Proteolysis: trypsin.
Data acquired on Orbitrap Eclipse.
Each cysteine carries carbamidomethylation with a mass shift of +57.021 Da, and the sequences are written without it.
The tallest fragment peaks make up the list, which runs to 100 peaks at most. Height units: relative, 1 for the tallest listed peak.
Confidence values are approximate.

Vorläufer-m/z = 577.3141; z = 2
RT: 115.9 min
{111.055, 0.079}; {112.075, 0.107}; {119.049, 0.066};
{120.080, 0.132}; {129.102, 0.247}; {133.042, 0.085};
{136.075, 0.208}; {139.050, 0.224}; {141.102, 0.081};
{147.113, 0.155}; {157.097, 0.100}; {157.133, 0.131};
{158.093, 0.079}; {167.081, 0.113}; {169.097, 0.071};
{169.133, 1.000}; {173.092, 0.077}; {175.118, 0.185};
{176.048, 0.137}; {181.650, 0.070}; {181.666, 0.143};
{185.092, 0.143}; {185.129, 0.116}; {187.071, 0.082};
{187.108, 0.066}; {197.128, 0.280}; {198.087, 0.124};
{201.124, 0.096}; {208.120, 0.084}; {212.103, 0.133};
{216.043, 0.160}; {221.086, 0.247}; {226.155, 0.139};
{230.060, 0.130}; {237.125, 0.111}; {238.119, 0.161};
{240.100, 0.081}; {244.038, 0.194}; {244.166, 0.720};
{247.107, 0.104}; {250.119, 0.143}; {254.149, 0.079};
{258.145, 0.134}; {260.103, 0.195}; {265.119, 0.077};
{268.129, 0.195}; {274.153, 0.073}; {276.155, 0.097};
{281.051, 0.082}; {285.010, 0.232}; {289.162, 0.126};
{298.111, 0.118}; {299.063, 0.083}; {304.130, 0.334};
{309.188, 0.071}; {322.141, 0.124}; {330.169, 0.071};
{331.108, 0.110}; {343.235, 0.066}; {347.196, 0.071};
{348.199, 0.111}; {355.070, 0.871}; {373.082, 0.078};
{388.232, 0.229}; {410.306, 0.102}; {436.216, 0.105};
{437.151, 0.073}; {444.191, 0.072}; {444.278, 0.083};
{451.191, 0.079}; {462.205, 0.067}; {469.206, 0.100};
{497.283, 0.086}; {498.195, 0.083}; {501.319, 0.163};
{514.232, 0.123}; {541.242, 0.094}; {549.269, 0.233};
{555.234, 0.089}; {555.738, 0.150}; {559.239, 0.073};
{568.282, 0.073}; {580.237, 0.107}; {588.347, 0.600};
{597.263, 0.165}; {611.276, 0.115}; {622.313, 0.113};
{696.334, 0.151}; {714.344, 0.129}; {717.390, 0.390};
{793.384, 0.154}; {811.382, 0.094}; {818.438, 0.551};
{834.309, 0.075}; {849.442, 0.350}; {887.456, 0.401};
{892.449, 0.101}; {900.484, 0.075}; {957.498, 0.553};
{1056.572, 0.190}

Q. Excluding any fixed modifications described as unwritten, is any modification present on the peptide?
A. None to report.

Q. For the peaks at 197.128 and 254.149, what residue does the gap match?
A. Gap of 57.021 observed, consistent with residue mass 57.021 for glycine (G).

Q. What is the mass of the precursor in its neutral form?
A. Multiplying (m/z − 1.00728) by 2 gives a neutral mass of 1152.614 Da.

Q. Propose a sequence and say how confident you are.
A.
#1 PVGGGNEVTVPK: 99%

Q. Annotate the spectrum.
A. 129.102 y1-H2O; 147.113 y1; 169.133 a2; 197.128 b2; 226.155 a3; 244.166 y2; 254.149 b3; 330.169 int. EVT; 343.235 y3; 444.278 y4; 611.276 b7; 793.384 b9-H2O; 811.382 b9; 892.449 b10-H2O; 900.484 y9; 957.498 y10; 1056.572 y11

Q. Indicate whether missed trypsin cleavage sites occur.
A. None present.

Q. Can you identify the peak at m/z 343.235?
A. The peak at m/z 343.235 comes from y3, that is, the last 3 residues (VPK), charge 1+.

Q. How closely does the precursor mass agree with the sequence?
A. The calculated m/z is 577.3142, so the error is -0.2 ppm.